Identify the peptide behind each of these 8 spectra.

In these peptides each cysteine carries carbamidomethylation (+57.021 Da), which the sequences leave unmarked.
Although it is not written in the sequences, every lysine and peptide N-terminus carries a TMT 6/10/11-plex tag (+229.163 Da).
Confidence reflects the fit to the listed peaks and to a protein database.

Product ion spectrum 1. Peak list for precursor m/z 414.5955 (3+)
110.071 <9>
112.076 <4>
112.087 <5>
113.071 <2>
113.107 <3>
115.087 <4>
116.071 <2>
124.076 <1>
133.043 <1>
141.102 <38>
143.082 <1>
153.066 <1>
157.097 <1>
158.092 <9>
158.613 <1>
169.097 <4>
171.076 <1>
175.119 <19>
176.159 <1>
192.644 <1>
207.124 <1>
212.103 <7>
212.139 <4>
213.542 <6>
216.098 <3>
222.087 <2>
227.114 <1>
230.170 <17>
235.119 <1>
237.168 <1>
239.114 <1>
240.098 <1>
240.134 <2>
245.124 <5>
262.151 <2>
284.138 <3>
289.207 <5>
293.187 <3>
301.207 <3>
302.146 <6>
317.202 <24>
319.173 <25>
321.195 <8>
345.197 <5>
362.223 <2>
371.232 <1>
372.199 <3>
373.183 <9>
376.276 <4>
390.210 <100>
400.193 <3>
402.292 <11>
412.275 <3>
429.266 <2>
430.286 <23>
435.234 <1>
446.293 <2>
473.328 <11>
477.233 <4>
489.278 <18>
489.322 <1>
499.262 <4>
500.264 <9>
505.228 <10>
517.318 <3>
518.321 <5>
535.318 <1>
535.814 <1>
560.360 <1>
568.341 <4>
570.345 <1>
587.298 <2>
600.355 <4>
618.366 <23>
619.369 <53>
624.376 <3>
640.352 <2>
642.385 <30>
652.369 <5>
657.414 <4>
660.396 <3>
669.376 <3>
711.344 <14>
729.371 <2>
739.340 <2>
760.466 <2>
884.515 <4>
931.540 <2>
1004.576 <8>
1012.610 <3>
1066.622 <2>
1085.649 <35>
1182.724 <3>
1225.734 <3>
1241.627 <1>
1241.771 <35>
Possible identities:
1. AQRPSPK, probability 90%
Precursor error: -0.9 ppm
Bonds covered: 6 of 6
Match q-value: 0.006
Measured neutral mass: 1240.765 Da
Peak labels:
m/z 376.276: y1
m/z 473.328: y2
m/z 237.168: y2++
m/z 560.360: y3
m/z 657.414: y4
m/z 301.207: b1
m/z 429.266: b2
m/z 293.187: b3++
m/z 568.341: b3-NH3
m/z 1241.771: precursor
m/z 112.087: immonium R-NH3
m/z 230.170: tag ion

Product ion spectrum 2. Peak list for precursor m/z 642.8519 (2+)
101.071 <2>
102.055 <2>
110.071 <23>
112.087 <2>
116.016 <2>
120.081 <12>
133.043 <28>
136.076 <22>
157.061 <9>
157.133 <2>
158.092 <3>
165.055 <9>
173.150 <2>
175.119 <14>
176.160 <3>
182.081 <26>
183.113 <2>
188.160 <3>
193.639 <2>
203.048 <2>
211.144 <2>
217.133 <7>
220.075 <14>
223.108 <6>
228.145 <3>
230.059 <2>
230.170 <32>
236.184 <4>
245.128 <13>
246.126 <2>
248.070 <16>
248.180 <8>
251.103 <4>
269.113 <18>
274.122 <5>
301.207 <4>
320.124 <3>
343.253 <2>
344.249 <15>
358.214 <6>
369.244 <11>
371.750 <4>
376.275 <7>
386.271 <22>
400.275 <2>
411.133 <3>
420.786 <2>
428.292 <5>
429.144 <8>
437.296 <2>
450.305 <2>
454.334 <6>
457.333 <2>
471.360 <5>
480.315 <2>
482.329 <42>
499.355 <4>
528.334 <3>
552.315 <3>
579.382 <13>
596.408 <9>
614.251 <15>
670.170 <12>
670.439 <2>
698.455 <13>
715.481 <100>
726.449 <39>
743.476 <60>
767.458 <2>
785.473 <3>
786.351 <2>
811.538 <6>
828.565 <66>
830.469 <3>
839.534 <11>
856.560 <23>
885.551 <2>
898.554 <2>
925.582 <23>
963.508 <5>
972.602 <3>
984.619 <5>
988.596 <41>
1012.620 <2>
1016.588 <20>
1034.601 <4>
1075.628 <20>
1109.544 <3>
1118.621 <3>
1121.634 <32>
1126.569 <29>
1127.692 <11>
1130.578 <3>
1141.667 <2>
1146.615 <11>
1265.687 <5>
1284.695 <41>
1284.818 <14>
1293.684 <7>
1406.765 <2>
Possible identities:
1. RLPFICSY, probability 99%
Precursor error: -0.5 ppm
Bonds covered: 7 of 7
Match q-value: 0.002
Measured neutral mass: 1283.689 Da
Peak labels:
m/z 182.081: y1
m/z 269.113: y2
m/z 429.144: y3
m/z 786.351: y6
m/z 386.271: b1
m/z 499.355: b2
m/z 596.408: b3
m/z 743.476: b4
m/z 856.560: b5
m/z 1016.588: b6
m/z 552.315: b7++
m/z 251.103: y2-H2O
m/z 411.133: y3-H2O
m/z 482.329: b2-NH3
m/z 579.382: b3-NH3
m/z 726.449: b4-NH3
m/z 839.534: b5-NH3
m/z 471.360: a2
m/z 715.481: a4
m/z 828.565: a5
m/z 988.596: a6
m/z 1284.695: precursor
m/z 358.214: int LPF
m/z 112.087: immonium R-NH3
m/z 120.081: immonium F
m/z 133.043: immonium C(cam)
m/z 136.076: immonium Y
m/z 230.170: tag ion

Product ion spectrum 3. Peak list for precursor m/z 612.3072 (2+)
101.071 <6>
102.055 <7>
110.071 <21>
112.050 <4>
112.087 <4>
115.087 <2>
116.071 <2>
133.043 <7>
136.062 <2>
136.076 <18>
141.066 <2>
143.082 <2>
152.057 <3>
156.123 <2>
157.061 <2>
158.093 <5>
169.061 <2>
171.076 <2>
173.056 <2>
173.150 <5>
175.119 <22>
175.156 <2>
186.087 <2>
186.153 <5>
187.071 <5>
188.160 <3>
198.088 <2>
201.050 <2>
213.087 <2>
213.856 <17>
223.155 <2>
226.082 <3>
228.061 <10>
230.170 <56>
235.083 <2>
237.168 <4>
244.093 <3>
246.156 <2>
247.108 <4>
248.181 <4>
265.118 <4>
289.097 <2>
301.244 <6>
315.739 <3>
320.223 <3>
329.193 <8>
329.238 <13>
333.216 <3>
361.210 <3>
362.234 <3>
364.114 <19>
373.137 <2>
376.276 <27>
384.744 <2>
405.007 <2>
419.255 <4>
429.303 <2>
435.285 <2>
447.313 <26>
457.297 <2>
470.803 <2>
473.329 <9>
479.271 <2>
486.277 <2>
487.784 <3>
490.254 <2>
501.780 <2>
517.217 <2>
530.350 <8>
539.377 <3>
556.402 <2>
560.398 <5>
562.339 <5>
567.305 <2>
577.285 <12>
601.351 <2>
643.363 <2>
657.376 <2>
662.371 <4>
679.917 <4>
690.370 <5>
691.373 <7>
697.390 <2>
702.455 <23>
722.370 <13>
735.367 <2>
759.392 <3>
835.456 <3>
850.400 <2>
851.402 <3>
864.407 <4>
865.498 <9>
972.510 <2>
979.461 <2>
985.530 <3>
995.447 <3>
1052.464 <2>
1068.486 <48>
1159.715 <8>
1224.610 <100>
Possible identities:
1. MESICQAR, probability 90%
Precursor error: -0.2 ppm
Bonds covered: 7 of 7
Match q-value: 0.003
Measured neutral mass: 1222.600 Da
Peak labels:
m/z 175.119: y1
m/z 246.156: y2
m/z 361.210: b1
m/z 490.254: b2
m/z 577.285: b3
m/z 690.370: b4
m/z 850.400: b5
m/z 158.093: y1-NH3
m/z 517.217: y4-NH3
m/z 333.216: a1
m/z 662.371: a4
m/z 101.071: immonium Q
m/z 102.055: immonium E
m/z 112.087: immonium R-NH3
m/z 133.043: immonium C(cam)
m/z 230.170: tag ion

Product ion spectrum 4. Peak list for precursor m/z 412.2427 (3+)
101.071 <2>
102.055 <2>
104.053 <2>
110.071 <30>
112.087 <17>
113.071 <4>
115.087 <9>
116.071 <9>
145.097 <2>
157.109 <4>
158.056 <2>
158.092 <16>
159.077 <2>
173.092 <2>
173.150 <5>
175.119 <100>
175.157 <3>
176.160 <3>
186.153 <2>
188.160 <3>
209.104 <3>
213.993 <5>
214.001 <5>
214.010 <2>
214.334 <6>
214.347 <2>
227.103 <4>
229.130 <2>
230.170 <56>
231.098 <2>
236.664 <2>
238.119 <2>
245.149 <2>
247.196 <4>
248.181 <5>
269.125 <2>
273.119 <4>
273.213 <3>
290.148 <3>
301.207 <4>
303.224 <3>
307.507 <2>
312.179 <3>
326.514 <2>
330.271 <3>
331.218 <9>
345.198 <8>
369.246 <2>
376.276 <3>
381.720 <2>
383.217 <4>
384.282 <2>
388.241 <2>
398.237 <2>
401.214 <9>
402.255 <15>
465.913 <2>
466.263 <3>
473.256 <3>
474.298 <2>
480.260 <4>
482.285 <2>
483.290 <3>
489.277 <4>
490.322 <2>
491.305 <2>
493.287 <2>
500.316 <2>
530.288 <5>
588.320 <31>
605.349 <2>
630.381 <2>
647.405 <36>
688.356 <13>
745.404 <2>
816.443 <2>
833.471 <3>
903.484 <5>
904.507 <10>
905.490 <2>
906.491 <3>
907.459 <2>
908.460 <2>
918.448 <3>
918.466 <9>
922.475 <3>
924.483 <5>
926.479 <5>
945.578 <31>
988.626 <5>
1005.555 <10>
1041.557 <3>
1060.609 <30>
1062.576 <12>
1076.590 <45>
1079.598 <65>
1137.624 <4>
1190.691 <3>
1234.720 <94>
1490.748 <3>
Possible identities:
1. TAADKDR, probability 99%
Precursor error: -1.6 ppm
Bonds covered: 6 of 6
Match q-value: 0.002
Measured neutral mass: 1233.706 Da
Peak labels:
m/z 175.119: y1
m/z 290.148: y2
m/z 647.405: y3
m/z 381.720: y4++
m/z 833.471: y5
m/z 904.507: y6
m/z 331.218: b1
m/z 402.255: b2
m/z 588.320: b4
m/z 945.578: b5
m/z 1060.609: b6
m/z 157.109: y1-H2O
m/z 158.092: y1-NH3
m/z 273.119: y2-NH3
m/z 630.381: y3-NH3
m/z 745.404: y4-NH3
m/z 816.443: y5-NH3
m/z 303.224: a1
m/z 1234.720: precursor
m/z 112.087: immonium R-NH3
m/z 230.170: tag ion

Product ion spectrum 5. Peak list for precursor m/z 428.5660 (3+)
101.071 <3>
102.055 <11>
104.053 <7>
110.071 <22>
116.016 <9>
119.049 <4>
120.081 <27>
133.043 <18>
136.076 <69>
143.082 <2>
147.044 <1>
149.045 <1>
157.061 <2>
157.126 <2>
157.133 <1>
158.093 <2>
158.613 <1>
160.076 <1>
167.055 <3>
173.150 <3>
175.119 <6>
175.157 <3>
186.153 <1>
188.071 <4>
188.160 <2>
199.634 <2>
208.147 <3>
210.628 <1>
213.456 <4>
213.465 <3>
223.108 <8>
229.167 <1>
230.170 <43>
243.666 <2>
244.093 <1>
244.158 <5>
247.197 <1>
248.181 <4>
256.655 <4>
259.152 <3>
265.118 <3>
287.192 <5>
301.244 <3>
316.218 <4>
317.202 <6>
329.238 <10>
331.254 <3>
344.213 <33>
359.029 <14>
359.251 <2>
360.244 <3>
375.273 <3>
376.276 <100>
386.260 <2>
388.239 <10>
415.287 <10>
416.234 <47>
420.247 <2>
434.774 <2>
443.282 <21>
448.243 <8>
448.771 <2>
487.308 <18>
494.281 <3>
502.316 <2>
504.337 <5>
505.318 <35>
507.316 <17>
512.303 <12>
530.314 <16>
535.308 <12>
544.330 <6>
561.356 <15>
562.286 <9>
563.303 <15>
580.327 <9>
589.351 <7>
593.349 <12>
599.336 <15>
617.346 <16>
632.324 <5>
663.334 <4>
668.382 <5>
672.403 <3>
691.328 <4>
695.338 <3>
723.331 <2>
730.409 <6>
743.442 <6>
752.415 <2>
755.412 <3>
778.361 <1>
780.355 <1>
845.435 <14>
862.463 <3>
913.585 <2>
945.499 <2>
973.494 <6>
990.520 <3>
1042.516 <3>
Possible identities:
1. GEFCGQK, probability 99%
Precursor error: +1.3 ppm
Bonds covered: 6 of 6
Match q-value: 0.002
Measured neutral mass: 1282.676 Da
Peak labels:
m/z 376.276: y1
m/z 504.337: y2
m/z 561.356: y3
m/z 287.192: b1
m/z 416.234: b2
m/z 563.303: b3
m/z 723.331: b4
m/z 780.355: b5
m/z 359.251: y1-NH3
m/z 487.308: y2-NH3
m/z 244.158: y2-NH3++
m/z 544.330: y3-NH3
m/z 388.239: a2
m/z 535.308: a3
m/z 695.338: a4
m/z 101.071: immonium Q
m/z 102.055: immonium E
m/z 120.081: immonium F
m/z 133.043: immonium C(cam)
m/z 230.170: tag ion

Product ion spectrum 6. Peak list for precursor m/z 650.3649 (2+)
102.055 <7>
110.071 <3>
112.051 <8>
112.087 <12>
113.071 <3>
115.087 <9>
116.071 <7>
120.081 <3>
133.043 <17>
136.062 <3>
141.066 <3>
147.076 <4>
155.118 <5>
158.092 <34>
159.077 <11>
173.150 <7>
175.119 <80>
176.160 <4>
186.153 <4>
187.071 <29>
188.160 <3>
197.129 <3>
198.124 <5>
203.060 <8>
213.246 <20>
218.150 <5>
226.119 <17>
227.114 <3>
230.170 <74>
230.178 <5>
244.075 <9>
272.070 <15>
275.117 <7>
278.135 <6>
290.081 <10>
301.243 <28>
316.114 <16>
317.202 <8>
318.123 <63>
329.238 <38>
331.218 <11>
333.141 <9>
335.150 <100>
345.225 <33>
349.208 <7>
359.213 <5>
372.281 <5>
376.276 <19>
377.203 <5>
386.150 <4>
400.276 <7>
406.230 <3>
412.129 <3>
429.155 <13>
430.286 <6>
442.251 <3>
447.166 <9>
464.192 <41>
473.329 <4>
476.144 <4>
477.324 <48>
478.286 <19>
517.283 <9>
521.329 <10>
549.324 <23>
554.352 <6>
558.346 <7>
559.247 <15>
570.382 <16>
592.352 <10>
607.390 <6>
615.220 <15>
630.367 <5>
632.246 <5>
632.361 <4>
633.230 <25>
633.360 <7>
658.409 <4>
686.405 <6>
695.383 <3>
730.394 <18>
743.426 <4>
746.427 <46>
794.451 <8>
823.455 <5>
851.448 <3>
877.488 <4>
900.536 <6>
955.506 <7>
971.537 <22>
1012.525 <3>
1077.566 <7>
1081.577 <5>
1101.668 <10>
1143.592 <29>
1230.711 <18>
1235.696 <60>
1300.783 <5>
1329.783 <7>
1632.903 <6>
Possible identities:
1. SLQQGPDGLR, probability 90%
Precursor error: +0.5 ppm
Bonds covered: 8 of 9
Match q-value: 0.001
Measured neutral mass: 1298.715 Da
Peak labels:
m/z 175.119: y1
m/z 345.225: y3
m/z 317.202: b1
m/z 430.286: b2
m/z 558.346: b3
m/z 686.405: b4
m/z 743.426: b5
m/z 955.506: b7
m/z 1012.525: b8
m/z 158.092: y1-NH3
m/z 823.455: b6-NH3
m/z 658.409: a4
m/z 112.087: immonium R-NH3
m/z 230.170: tag ion

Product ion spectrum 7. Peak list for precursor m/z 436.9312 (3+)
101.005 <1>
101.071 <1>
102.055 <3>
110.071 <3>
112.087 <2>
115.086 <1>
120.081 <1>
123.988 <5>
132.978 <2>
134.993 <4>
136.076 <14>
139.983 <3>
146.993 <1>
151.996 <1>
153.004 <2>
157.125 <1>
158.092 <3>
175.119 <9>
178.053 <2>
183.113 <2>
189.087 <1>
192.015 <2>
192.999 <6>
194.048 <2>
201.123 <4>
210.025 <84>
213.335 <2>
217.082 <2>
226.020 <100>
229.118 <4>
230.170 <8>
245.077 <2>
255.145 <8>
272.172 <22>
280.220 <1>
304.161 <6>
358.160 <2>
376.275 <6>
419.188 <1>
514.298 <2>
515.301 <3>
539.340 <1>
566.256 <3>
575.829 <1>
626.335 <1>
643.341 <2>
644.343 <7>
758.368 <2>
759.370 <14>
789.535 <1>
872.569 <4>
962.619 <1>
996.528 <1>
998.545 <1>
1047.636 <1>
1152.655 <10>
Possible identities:
1. KFGAQGSR, probability 90%
Precursor error: +0.2 ppm
Bonds covered: 2 of 7
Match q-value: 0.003
Measured neutral mass: 1307.772 Da
Peak labels:
m/z 175.119: y1
m/z 1047.636: b6
m/z 158.092: y1-NH3
m/z 101.071: immonium Q
m/z 112.087: immonium R-NH3
m/z 120.081: immonium F
m/z 230.170: tag ion

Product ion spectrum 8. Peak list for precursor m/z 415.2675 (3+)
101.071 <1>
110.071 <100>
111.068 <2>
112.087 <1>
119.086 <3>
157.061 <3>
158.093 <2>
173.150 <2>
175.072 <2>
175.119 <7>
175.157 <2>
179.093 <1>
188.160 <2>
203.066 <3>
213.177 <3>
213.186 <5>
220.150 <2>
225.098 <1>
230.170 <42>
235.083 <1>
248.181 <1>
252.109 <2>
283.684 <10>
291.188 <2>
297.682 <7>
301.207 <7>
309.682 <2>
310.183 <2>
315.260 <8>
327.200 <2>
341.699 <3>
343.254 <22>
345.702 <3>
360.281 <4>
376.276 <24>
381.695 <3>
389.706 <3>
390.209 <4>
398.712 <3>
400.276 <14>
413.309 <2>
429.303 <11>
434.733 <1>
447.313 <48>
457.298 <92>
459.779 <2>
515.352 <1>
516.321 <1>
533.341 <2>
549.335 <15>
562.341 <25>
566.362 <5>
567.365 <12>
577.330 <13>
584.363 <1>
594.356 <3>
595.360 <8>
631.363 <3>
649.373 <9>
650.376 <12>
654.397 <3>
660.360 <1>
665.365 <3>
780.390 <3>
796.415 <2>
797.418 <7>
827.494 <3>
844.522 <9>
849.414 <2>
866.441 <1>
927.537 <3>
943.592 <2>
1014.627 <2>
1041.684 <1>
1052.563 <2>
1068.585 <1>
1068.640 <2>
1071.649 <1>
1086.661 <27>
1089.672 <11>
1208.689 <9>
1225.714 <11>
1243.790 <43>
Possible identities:
1. AVPSQKR, probability 90%
Precursor error: -0.6 ppm
Bonds covered: 4 of 6
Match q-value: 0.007
Measured neutral mass: 1242.781 Da
Peak labels:
m/z 175.119: y1
m/z 844.522: y5
m/z 943.592: y6
m/z 301.207: b1
m/z 400.276: b2
m/z 584.363: b4
m/z 158.093: y1-NH3
m/z 515.352: y2-NH3
m/z 827.494: y5-NH3
m/z 1243.790: precursor
m/z 101.071: immonium Q
m/z 112.087: immonium R-NH3
m/z 230.170: tag ion

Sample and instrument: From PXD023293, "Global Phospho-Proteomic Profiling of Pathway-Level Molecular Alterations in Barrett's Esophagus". Sample from Homo sapiens. Proteins were proteolysed with trypsin. Tandem mass spectra were obtained on Q Exactive HF-X. Fragment m/z values are singly charged equivalents where a charge could be assigned, and as recorded otherwise.